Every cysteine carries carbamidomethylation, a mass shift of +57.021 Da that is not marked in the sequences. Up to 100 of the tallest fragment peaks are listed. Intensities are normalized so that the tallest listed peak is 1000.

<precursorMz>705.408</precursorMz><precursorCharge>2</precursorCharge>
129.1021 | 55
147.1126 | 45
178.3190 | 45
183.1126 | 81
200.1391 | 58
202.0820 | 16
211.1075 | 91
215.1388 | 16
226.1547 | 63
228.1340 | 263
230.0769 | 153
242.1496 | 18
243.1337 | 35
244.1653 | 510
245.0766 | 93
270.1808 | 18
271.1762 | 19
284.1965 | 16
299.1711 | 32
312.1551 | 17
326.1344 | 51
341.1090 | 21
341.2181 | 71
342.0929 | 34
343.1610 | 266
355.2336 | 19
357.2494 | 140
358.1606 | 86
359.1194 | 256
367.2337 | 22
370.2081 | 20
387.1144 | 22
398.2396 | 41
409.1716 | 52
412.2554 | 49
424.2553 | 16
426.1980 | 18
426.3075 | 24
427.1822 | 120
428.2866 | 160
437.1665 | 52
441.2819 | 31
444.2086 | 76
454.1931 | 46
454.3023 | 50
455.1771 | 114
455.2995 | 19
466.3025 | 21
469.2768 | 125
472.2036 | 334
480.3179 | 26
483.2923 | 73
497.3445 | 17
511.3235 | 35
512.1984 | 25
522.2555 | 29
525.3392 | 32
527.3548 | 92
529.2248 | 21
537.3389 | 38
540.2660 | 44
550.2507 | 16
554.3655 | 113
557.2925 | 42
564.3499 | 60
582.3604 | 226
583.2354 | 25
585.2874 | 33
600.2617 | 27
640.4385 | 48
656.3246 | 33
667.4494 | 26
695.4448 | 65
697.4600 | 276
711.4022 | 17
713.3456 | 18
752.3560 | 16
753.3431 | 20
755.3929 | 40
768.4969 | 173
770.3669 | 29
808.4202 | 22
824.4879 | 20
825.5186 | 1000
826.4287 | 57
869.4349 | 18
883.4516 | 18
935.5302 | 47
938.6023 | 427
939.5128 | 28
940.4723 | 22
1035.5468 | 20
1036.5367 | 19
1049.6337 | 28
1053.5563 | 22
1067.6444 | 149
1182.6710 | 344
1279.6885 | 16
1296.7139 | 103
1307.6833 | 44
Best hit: INDELGAGLVALPK - 0.90
Formula: C63H108N16O20
Calculated mass: 1408.7926 Da
Backbone bonds with an ion: 13 of 13
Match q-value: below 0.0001
Residues whose order the peaks leave open: none
Identified fragments: [(129.1021, "y1-H2O"), (147.1126, "y1"), (200.1391, "a2"), (202.0820, "internal ND-CO"), (211.1075, "b2-NH3"), (215.1388, "internal EL-CO"), (226.1547, "y2-H2O"), (228.1340, "b2"), (230.0769, "internal ND"), (242.1496, "internal LGA"), (243.1337, "internal EL"), (244.1653, "y2"), (245.0766, "internal DE"), (270.1808, "internal GLV"), (284.1965, "internal LVA"), (299.1711, "internal LGAG"), (326.1344, "b3-NH3"), (341.1090, "internal NDE-H2O"), (341.2181, "internal AGLV"), (343.1610, "b3"), (357.2494, "y3"), (358.1606, "internal DEL"), (359.1194, "internal NDE"), (428.2866, "y4"), (444.2086, "a4"), (454.1931, "b4-H2O"), (455.1771, "b4-NH3"), (472.2036, "b4"), (527.3548, "y5"), (557.2925, "a5"), (585.2874, "b5"), (640.4385, "y6"), (697.4600, "y7"), (713.3456, "b7"), (752.3560, "b8-H2O"), (753.3431, "b8-NH3"), (768.4969, "y8"), (770.3669, "b8"), (825.5186, "y9"), (883.4516, "b9"), (938.6023, "y10"), (1035.5468, "b11-H2O"), (1036.5367, "b11-NH3"), (1049.6337, "y11-H2O"), (1053.5563, "b11"), (1067.6444, "y11"), (1182.6710, "y12"), (1279.6885, "y13-NH3"), (1296.7139, "y13")]

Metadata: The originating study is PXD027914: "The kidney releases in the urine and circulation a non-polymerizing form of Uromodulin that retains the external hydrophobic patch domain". Recorded for this sample: organism: Homo sapiens; method: Orbitrap Fusion Lumos, trypsin digest, EThcD. Digest: trypsin. The technique used to fragment the peptides was HCD.